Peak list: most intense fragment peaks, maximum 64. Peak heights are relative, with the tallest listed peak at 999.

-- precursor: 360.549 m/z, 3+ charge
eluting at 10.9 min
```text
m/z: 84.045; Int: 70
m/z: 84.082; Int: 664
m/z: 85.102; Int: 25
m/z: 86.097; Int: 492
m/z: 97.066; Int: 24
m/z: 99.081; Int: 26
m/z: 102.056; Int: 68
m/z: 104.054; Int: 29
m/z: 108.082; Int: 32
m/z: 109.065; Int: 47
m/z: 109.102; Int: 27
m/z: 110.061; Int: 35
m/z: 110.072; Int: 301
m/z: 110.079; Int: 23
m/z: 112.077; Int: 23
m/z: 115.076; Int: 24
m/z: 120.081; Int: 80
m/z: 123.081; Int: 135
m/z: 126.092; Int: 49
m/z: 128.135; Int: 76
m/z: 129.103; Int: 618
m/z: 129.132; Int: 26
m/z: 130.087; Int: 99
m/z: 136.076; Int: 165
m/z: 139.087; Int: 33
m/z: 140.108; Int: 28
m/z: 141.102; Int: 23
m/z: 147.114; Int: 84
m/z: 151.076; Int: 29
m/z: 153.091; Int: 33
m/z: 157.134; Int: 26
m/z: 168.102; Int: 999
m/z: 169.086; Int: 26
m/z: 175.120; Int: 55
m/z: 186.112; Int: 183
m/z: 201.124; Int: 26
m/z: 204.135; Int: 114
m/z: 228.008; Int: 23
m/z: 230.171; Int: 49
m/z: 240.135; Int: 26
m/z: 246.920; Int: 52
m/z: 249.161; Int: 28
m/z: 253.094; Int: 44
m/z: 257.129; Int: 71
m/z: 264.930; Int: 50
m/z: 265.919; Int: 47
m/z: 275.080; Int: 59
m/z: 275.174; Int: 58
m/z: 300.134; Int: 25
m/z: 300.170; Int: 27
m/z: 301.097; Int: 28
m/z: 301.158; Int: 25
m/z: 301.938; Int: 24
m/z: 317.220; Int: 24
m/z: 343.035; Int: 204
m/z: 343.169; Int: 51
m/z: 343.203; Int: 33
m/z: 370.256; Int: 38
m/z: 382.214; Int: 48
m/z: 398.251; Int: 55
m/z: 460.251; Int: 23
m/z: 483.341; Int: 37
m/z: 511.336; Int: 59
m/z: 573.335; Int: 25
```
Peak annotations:
* 147.11 = y1
* 204.14 = y2
* 317.22 = y3
* 398.25 = b4
* 511.34 = b5
* 382.21 = b7^2
* 129.10 = y1-H2O
* 130.09 = y1-NH3
* 370.26 = a4
* 483.34 = a5
* 84.08 = imm(K-NH3)
* 86.10 = imm(L/I)
* 110.07 = imm(H)
Sequence: RGALLHDIGK - almost certain
Formula: C47H82N16O13
Calculated mass: 1078.6247 Da
Share of listed intensity explained: 44%
Protein's organism: Nitrospira moscoviensis
Precursor neutral mass: 1078.625 Da
Order not shown by the fragments: R1-L4, H6-D7

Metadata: Material from Nitrospira moscoviensis was analysed. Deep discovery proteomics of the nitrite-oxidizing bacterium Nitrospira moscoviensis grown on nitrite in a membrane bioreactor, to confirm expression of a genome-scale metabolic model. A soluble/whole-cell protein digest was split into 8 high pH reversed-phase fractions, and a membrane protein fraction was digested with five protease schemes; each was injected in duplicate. Sample conditions: strain: M-1; genome: NZ_CP011801.1; material: cells; medium: NOB mineral salts medium with nitrite; setting: membrane bioreactor, steady state; extract: membrane protein fraction (DDM solubilised). Proteolysis was carried out with trypsin. The instrument used was Q Exactive.